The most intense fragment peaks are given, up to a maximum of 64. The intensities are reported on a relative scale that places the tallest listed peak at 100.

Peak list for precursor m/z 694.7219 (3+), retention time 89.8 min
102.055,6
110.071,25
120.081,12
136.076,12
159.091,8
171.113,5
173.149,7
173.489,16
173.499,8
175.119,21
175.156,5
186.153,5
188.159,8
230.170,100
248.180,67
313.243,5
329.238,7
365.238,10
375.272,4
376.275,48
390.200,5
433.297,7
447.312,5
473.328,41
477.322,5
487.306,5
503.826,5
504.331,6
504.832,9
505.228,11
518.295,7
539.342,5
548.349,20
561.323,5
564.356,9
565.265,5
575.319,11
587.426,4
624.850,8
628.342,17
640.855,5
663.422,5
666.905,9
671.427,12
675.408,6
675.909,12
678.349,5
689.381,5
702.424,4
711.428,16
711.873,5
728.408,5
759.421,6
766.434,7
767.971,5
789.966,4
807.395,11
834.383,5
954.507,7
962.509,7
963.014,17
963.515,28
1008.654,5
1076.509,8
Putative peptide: [TMT6plex]-C[Carbamidomethyl]DVETLEWSK[TMT6plex]K[TMT6plex], 0.90
Calculated monoisotopic mass: 2081.1436 Da
Error: +0.1 ppm
Intensity explained: 28%
Bond coverage: 6 of 10
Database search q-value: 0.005
Order taken from the database: V3-E4, L6-E7, W8-K10
Matched peaks:
102.055,6 [imm(E)]
110.071,25 [?]
120.081,12 [?]
136.076,12 [?]
159.091,8 [imm(W)]
171.113,5 [?]
173.149,7 [?]
173.489,16 [?]
173.499,8 [?]
175.119,21 [?]
175.156,5 [?]
186.153,5 [?]
188.159,8 [?]
230.170,100 [tag ion]
248.180,67 [?]
313.243,5 [?]
329.238,7 [?]
365.238,10 [?]
375.272,4 [?]
376.275,48 [y1]
390.200,5 [b1]
433.297,7 [?]
447.312,5 [?]
473.328,41 [?]
477.322,5 [?]
487.306,5 [?]
503.826,5 [y4^2+]
504.331,6 [y4^2+ M+1]
504.832,9 [?]
505.228,11 [b2]
518.295,7 [?]
539.342,5 [?]
548.349,20 [?]
561.323,5 [?]
564.356,9 [?]
565.265,5 [?]
575.319,11 [?]
587.426,4 [?]
624.850,8 [?]
628.342,17 [?]
640.855,5 [?]
663.422,5 [?]
666.905,9 [y7-NH3^2+]
671.427,12 [?]
675.408,6 [y7^2+]
675.909,12 [?]
678.349,5 [?]
689.381,5 [?]
702.424,4 [?]
711.428,16 [?]
711.873,5 [?]
728.408,5 [?]
759.421,6 [?]
766.434,7 [?]
767.971,5 [?]
789.966,4 [?]
807.395,11 [?]
834.383,5 [b5]
954.507,7 [?]
962.509,7 [?]
963.014,17 [?]
963.515,28 [?]
1008.654,5 [?]
1076.509,8 [b7]

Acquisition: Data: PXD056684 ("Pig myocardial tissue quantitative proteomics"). Biological source: Sus scrofa domesticus. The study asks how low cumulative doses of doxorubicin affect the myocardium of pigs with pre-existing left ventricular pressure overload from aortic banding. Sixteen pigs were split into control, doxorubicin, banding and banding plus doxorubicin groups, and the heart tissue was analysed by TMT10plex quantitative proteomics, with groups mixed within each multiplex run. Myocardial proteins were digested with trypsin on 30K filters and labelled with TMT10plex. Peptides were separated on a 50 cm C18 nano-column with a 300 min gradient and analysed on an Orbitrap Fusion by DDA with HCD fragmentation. Experimental condition: strain: Large White; material: myocardial tissue. Digested with trypsin. Instrument: Orbitrap Fusion; fragmentation: HCD.